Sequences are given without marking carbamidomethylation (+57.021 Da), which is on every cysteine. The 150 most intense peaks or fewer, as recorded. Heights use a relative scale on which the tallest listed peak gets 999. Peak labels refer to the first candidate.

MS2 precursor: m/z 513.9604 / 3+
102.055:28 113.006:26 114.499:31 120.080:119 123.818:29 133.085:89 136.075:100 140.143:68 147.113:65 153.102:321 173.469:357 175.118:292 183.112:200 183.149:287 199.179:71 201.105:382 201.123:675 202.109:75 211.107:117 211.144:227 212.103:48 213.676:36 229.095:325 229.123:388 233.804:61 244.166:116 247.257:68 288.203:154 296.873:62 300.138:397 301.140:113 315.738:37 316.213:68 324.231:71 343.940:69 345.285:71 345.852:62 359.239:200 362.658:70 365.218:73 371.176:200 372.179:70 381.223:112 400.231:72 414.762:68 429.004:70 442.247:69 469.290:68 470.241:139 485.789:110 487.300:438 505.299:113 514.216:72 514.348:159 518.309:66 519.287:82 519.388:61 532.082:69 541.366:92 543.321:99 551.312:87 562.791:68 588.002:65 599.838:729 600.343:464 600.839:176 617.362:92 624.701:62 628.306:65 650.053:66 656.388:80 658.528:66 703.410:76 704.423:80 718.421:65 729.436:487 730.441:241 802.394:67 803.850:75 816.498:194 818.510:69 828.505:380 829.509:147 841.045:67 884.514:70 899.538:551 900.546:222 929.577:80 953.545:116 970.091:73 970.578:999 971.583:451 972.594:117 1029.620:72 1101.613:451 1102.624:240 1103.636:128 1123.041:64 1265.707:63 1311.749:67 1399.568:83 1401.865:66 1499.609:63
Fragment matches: y1+ (175.118) | y2+ (288.203) | y3+ (359.239) | y4+ (487.300) | y5+ (729.436) | y5++ (365.218) | y6+ (828.505) | y6++ (414.762) | y7+ (899.538) | y8+ (970.578) | y8++ (485.789) | y9+ (1101.613) | y9++ (551.312) | y10++ (599.838) | y10+++ (400.231) | y11+ (1311.749) | y11++ (656.388) | b2+ (229.123) | y4-H2O+ (469.290) | y8-NH3+ (953.545) | b2-H2O+ (211.107) | a1+ (102.055) | a2+ (201.123) | internal IP-CO (183.149) | internal IP (211.144) | internal PMA (300.138) | internal PMAA (371.176) | internal PMAAV (470.241) | internal PMA isotope (301.140) | internal PMAA isotope (372.179) | y10++ isotope (600.343) | y10++ 2nd isotope (600.839) | y5+ isotope (730.441) | y6+ isotope (829.509) | y7+ isotope (900.546) | y8+ isotope (971.583) | y8+ 2nd isotope (972.594) | y9+ isotope (1102.624) | y9+ 2nd isotope (1103.636)
Suggested sequence: EVIPMAAVK[GG]QALR
Confidence: firm
PTMs: a diglycine remnant of ubiquitin on K9 | Formula: C67H118N20O19S | Precursor mass error: -0.6 ppm | Bonds covered: 11 of 12

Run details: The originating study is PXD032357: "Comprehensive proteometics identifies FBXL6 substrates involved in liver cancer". The sample under study is from Mus musculus. Conditions of this sample: material: liver tissue; health: hepatocellular carcinoma. Enzymatic digestion was performed using trypsin. The measurements used Orbitrap Fusion as the mass spectrometer and HCD for fragmentation.